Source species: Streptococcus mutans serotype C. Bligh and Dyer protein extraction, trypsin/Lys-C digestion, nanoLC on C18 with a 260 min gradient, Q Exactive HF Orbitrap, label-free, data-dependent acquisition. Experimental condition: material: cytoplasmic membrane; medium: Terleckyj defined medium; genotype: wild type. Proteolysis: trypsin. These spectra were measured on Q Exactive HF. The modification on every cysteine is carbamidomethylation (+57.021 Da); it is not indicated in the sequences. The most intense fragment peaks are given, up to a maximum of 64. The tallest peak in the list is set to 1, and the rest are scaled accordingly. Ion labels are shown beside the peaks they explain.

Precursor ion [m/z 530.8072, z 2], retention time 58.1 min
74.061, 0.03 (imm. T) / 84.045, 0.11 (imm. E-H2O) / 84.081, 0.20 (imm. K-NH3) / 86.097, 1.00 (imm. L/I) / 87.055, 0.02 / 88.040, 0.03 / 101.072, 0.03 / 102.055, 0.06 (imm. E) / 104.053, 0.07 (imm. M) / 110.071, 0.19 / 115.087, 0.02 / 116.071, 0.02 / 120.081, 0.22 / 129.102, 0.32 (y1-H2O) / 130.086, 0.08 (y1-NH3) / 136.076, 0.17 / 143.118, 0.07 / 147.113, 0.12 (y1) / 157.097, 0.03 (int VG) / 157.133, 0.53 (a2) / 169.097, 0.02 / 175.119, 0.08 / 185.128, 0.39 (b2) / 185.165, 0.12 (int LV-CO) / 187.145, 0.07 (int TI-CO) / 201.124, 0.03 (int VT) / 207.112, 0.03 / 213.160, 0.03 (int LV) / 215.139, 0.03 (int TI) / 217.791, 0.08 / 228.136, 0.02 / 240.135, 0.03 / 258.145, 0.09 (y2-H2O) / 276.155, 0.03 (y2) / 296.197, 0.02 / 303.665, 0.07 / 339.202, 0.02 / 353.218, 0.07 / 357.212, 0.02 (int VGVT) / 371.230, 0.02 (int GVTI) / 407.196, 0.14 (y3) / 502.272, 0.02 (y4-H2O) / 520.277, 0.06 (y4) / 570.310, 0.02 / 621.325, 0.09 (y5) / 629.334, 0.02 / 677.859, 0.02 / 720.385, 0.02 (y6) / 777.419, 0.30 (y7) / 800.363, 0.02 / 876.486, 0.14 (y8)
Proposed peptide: ALVGVTIMEK
Estimated confidence: 0.99
Chemical formula: C47H85N11O14S
Calculated mass: 1059.5998 Da
Precursor mass error: +0.0 ppm
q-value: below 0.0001
Neutral mass: 1059.600 Da
Residues the ladder does not order: A1-L2